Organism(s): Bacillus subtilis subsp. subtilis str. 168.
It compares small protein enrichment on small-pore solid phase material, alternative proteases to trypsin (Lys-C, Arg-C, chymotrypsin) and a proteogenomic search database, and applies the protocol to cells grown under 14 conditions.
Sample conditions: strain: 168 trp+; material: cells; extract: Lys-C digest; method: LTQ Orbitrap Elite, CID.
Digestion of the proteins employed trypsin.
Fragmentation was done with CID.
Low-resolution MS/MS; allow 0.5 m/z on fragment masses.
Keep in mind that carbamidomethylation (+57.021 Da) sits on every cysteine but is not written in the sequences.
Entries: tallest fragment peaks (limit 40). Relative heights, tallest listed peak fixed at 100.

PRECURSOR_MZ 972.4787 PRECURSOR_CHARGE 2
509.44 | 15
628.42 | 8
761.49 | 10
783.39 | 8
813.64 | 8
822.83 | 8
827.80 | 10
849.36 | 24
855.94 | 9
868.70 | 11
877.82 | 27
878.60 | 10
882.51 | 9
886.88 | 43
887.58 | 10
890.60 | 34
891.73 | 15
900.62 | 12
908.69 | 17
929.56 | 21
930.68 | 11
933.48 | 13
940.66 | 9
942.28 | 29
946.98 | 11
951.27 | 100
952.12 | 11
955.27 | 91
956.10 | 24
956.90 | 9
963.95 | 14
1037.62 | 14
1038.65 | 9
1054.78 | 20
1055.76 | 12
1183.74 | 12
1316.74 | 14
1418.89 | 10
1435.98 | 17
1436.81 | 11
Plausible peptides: {"(carb)-EVRLSPTIDEHDFNTK": "30%", "other": "70%"}
Neutral mass: 1942.943 Da
Labelled peaks:
509.44  y4
628.42  b5
761.49  y6
886.88  y15(2+)
890.60  y7
891.73  y7 13C
963.95  parent-H2O(2+)
1037.62  b9-NH3
1038.65  b9-NH3 13C
1054.78  b9
1055.76  b9 13C
1183.74  b10
1316.74  y11
1418.89  b12-NH3
1435.98  b12
1436.81  b12 13C